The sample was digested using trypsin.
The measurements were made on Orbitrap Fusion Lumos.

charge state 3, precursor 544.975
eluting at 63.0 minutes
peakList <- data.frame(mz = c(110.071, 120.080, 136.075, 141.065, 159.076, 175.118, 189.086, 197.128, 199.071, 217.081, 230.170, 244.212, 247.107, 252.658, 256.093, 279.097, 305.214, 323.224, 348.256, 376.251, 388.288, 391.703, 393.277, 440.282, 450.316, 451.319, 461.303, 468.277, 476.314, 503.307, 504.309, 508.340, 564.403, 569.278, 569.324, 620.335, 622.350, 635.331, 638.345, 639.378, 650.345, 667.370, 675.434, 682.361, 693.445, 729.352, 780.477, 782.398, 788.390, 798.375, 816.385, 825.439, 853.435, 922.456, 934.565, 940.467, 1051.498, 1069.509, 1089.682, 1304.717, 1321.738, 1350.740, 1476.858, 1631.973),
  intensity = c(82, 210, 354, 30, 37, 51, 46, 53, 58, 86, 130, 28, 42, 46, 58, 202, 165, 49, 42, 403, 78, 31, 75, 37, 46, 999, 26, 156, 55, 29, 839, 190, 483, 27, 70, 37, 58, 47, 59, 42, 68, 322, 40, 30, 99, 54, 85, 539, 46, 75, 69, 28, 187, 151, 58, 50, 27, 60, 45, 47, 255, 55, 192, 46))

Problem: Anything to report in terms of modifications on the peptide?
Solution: Yes. The peptide carries the following: a TMTpro tag on the N-terminus and a TMTpro tag on K9.

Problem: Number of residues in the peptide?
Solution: The peptide is 9 residues long.

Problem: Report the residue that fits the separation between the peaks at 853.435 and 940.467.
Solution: The spacing of 87.032 matches serine (S), whose residue mass is 87.032.

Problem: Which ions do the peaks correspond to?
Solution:
451.32,y1
564.40,y2
693.45,y3
780.48,y4
376.25,b1
504.31,b2
667.37,b3
782.40,b4
853.44,b5
940.47,b6
1069.51,b7
675.43,y3-H2O
620.34,y8-H2O^2
650.35,b3-NH3
922.46,b6-H2O
1051.50,b7-H2O
348.26,a1
476.31,a2
639.38,a3
825.44,a5
141.07,internal AS-H2O
159.08,internal AS
189.09,internal SE-CO
199.07,internal SE-H2O
217.08,internal SE
279.10,internal YD
136.08,immonium Y
305.21,cleaved tag

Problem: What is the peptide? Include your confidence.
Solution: (tmtpro)-AQYDASELK(tmtpro), 99%

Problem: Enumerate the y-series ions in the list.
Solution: y1, y2, y3 and y4.

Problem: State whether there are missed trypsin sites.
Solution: No missed cleavages.